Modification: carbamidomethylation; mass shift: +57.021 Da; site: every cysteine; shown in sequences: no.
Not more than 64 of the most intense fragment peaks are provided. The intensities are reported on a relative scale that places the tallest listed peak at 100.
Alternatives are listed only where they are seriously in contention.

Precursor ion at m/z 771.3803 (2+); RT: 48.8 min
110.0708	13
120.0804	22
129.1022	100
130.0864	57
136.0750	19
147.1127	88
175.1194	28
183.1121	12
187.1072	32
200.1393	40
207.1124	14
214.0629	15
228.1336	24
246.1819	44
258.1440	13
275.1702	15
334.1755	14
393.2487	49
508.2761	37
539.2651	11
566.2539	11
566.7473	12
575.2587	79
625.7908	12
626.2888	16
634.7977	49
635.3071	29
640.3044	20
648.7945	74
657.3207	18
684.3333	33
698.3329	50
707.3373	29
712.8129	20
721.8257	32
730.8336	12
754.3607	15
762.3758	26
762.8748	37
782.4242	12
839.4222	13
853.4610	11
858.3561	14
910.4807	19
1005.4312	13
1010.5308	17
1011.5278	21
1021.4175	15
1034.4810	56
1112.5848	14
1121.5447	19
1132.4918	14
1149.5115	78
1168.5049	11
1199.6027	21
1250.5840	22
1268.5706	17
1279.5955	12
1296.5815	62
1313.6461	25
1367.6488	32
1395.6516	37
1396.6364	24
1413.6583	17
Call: KYEGGREVDDFVK
Estimated confidence: 0.99
Modifications: none
Chemical formula: C68H104N18O23
Monoisotopic mass: 1540.7522 Da
Bond coverage: 7 of 12
Observed mass: 1540.746 Da
Marked peaks: y1-H2O at 129.1022, y1 at 147.1127, b10²⁺ at 575.2587, b10 at 1149.5115, b11²⁺ at 648.7945, b11 at 1296.5815, y1-NH3 at 130.0864, b9 at 1034.4810, b12²⁺ at 698.3329, y3 at 393.2487, y2 at 246.1819, y4 at 508.2761, b12 at 1395.6516, precursor-NH3²⁺ at 762.8748, a12 at 1367.6488, y12²⁺ at 707.3373, precursor-H2O²⁺ at 762.3758, y12-NH3 at 1396.6364, y11 at 1250.5840, imm(F) at 120.0804, imm(Y) at 136.0750, y10 at 1121.5447, y12 at 1413.6583, b10-NH3 at 1132.4918, b10-NH3²⁺ at 566.7473, b10-H2O²⁺ at 566.2539

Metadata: The sample comes from Dreissena rostriformis bugensis. Recorded for this sample: material: digestive gland. The peptides come from proteins digested with trypsin. Instrument used: Q Exactive HF-X.